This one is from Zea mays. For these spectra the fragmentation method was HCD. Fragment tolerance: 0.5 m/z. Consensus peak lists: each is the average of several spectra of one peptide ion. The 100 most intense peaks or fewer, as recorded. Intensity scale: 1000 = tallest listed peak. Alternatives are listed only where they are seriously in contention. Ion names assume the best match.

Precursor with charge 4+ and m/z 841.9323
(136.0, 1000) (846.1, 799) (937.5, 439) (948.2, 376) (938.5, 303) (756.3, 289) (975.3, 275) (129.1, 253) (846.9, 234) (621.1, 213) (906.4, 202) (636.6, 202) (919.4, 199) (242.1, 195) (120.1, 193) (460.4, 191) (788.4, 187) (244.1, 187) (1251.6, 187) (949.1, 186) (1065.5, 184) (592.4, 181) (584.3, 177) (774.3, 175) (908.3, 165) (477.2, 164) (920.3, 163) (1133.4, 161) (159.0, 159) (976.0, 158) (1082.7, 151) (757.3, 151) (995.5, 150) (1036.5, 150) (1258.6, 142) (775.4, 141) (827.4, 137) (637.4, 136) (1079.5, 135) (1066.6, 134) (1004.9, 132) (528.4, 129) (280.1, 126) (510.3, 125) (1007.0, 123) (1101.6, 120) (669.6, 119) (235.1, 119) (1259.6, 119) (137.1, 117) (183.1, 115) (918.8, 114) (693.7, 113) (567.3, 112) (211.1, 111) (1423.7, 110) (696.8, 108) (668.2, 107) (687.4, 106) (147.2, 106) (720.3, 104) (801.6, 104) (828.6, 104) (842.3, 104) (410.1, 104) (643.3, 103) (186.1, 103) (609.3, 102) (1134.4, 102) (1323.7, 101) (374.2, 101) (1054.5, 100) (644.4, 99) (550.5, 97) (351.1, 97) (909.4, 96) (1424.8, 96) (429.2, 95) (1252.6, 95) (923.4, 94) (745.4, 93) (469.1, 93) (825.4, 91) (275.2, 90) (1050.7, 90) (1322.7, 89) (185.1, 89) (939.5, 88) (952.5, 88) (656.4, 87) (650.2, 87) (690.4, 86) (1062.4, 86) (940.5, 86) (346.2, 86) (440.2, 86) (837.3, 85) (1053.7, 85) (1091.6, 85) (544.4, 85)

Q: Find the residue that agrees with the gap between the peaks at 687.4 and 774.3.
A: A difference of 86.9 is observed; it matches serine (S), residue mass 87.0.

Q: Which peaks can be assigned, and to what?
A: 120.1 immonium F | 136.0 immonium Y | 147.2 y1 | 159.0 immonium W | 235.1 b2 | 244.1 y2 | 429.2 y4 | 477.2 b4 | 510.3 y5-H2O | 528.4 y5 | 643.3 y6 | 687.4 b6 | 756.3 b7-H2O | 757.3 b7-H2O+i | 774.3 b7 | 846.1 y16(2+) | 919.4 y17(2+) or b8-H2O | 937.5 y8 or b8 | 948.2 y18(2+) | 1054.5 y20(2+) | 1065.5 y10 | 1066.6 y10+i | 1082.7 y21(2+) | 1251.6 y11 | 1252.6 y11+i | 1258.6 b11 | 1259.6 b11+i | 1322.7 y12 | 1423.7 y13 | 1424.8 y13+i

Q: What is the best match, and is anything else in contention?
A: HPELPLSYYTGVLGM[+15.9949]PGLTAWAGFFDVGKPK - 99%

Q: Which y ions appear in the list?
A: y1, y2, y4, y5, y6, y10, y11, y12, y13, y16, y18, y20 and y21.